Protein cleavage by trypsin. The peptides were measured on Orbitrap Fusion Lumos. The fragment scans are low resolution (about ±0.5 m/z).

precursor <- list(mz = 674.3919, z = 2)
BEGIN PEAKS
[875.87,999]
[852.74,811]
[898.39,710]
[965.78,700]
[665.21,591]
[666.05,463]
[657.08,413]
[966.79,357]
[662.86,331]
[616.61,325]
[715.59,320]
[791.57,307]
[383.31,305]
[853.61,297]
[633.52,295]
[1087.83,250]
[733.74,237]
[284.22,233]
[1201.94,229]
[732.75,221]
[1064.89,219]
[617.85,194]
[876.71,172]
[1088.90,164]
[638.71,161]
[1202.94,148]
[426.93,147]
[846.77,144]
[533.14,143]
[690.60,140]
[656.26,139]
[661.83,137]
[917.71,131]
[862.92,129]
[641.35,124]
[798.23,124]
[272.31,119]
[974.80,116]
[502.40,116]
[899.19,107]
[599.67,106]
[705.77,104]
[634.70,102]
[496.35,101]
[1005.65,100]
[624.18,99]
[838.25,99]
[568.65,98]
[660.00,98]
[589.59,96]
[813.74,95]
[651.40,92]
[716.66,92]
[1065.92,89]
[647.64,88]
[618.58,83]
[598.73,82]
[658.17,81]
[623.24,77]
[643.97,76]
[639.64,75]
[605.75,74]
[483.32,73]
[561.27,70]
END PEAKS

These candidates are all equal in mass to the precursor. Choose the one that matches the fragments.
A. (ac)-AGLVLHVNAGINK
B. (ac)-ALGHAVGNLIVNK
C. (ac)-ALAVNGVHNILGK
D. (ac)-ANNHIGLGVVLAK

Candidate A: (ac)-AGLVLHVNAGINK.

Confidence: 0.99
Explained peaks:
502.40	y5
616.61	y6
715.59	y7
852.74	y8
426.93	y8(2+)
965.78	y9
483.32	y9(2+)
1064.89	y10
533.14	y10(2+)
589.59	y11(2+)
284.22	b3
383.31	b4
496.35	b5
633.52	b6
732.75	b7
846.77	b8
917.71	b9
974.80	b10
1087.83	b11
1201.94	b12
605.75	a6
665.21	prec-18(2+)
634.70	b6 M+1
716.66	y7 M+1
853.61	y8 M+1
966.79	y9 M+1
1065.92	y10 M+1
1088.90	b11 M+1
1202.94	b12 M+1